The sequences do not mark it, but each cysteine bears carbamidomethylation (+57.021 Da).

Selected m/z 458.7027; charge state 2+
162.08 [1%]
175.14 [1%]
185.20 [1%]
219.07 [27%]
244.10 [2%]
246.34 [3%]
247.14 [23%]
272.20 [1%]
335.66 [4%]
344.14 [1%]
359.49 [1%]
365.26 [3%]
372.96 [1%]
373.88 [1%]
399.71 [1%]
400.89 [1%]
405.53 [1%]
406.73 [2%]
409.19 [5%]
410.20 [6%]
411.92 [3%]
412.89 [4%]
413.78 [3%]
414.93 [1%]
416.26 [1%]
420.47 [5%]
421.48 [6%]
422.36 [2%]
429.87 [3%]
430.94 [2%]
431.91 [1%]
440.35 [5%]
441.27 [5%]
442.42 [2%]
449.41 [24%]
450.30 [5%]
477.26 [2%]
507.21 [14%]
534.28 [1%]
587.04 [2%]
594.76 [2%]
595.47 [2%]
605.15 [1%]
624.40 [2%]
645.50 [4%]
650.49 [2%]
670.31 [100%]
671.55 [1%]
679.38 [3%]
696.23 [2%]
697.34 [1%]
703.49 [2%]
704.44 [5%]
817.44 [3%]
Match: VFYGCDR
Confidence in the match: confident, 98%
Elemental formula: C40H57N11O12S
Error: -0.0 ppm
Matched intensity: 59%
From protein: DNA topoisomerase 1 (topA, P39814)
Position in protein: 637-643
Measured neutral mass: 915.391 Da
Assignments: y4 507.21; y5 670.31; y5^2 335.66; y6 817.44; y6^2 409.19; b2 247.14; b3 410.20; a2 219.07

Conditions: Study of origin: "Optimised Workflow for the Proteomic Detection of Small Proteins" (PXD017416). Species of origin: Bacillus subtilis subsp. subtilis str. 168. Conditions of this sample: strain: 168 trp+; material: cells; extract: trypsin digest; method: LTQ Orbitrap Elite, CID. Digestion of the proteins employed trypsin. Fragmentation technique: CID. Low-resolution MS/MS; allow 0.5 m/z on fragment masses.